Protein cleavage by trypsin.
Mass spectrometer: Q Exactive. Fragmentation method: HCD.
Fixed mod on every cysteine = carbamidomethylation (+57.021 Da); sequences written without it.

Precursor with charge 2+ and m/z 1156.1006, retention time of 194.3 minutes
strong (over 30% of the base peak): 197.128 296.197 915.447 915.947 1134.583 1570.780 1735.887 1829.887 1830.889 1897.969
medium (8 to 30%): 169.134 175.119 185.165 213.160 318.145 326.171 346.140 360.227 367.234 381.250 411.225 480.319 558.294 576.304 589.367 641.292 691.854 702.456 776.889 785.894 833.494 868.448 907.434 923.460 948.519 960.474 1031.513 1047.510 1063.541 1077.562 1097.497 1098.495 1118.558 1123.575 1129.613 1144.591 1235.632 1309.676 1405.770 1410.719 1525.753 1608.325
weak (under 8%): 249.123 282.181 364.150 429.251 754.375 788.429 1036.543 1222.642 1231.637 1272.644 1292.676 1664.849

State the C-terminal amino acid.
K, lysine.

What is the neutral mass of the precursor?
2310.187 Da, i.e. (m/z − 1.00728) × 2.

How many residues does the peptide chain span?
It has 21 residues.

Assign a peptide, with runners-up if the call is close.
LVFSEPLDTSVSLNNSTFNVK (prob. 99%)

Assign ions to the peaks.
a2 at 185.165 | b2 at 213.160 | int PLD at 326.171 | int FSE-H2O at 346.140 | b3 at 360.227 | int FSE at 364.150 | b4-H2O at 429.251 | b5-H2O at 558.294 | b5 at 576.304 | y14-H2O++ at 754.375 | y16++ at 868.448 | y8 at 923.460 | y9 at 1036.543 | y10 at 1123.575 | y11 at 1222.642 | y12 at 1309.676 | y13 at 1410.719 | y14 at 1525.753 | y16 at 1735.887

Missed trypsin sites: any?
Missed sites: 0.

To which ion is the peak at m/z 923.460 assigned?
Identity of m/z 923.460: y8 - the last 8 residues (NNSTFNVK), charge 1+.

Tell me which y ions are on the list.
y8, y9, y10, y11, y12, y13, y14 and y16.